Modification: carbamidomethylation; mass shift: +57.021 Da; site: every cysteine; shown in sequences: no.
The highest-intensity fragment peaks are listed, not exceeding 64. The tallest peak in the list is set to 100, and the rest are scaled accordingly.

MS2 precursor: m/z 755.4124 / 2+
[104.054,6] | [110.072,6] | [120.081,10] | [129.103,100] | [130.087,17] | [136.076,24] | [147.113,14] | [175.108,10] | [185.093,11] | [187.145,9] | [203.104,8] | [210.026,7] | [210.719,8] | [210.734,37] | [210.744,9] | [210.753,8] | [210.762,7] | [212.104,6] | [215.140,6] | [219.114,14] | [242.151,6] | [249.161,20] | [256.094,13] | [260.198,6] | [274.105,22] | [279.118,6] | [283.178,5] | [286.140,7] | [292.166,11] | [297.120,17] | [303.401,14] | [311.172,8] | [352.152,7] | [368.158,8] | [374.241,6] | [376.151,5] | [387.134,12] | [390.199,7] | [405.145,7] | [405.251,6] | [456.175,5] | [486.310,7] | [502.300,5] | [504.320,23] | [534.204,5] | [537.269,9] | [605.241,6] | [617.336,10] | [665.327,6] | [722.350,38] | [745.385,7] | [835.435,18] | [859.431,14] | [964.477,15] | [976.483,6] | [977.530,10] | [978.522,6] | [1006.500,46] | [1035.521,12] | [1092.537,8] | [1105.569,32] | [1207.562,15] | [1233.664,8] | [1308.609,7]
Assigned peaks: 147.113: y1 +K; 260.198: y2 +L; 374.241: y3 +N; 502.300: y4 +Q; 745.385: y6 +NE; 859.431: y7 +N; 1006.500: y8 +F; 1105.569: y9 +V; 1233.664: y10 +K; 617.336: y10^2; 405.251: b3 +LYK; 504.320: b4 +V; 129.103: y1-18; 130.087: y1-17; 486.310: b4-18; 249.161: a2; 120.081: imm F; 136.076: imm Y
Leading candidate: LYKVFNNEQNLK (0.99)
Modifications: none
Formula: C69H108N18O20
Calculated monoisotopic mass: 1508.7987 Da
Precursor mass error: +7.6 ppm
Intensity explained: 43%
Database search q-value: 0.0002
Source protein: 4-aminobutyrate--2-oxoglutarate transaminase (CG7433-RB, V5RLG1)
Neutral mass: 1508.810 Da

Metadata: Sample source (organism): Drosophila melanogaster. Digest: trypsin. Fragmentation used: HCD.